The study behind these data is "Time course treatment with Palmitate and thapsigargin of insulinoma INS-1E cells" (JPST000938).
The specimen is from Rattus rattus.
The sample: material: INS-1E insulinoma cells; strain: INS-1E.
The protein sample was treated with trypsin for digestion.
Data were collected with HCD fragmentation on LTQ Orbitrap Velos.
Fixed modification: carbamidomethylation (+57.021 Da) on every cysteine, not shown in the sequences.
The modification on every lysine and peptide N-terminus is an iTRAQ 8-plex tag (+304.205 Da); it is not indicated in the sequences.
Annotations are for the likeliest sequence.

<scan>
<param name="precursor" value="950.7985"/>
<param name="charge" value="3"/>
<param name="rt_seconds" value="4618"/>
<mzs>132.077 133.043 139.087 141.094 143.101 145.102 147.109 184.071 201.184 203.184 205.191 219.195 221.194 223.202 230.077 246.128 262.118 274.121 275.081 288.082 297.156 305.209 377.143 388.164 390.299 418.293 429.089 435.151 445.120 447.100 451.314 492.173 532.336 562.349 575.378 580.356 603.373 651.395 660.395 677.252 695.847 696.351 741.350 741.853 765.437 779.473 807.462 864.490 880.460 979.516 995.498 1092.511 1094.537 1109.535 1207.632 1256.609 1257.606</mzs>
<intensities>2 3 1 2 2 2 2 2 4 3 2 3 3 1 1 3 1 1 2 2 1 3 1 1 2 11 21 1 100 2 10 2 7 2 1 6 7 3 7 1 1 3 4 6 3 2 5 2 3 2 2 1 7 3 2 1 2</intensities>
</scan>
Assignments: 133.043 (immonium C(cam)); 262.118 (int. GFG); 288.082 (int. GDD); 305.209 (tag ion); 377.143 (int. FND); 388.164 (int. LNC); 390.299 (a1); 418.293 (b1); 435.151 (int. FGDD); 451.314 (y1); 492.173 (int. FNDD); 532.336 (b2); 562.349 (y2-H2O); 575.378 (a3); 580.356 (y2); 603.373 (b3); 651.395 (y3); 660.395 (b4); 765.437 (y4); 779.473 (a5); 807.462 (b5); 864.490 (b6); 880.460 (y5); 979.516 (b7); 995.498 (y6); 1092.511 (y7-NH3); 1094.537 (b8); 1109.535 (y7); 1207.632 (b9); 1256.609 (y8); 1257.606 (y8 M+1)
Assignment: INAGFGDDLNCIFNDDNAEK
Confidence: near certain, 99%
Calculated mass: 2849.3751 Da
Intensity explained: 38%
Bonds covered: 17 of 19
Neutral mass: 2849.374 Da
Stretches of unproven order: N10-I12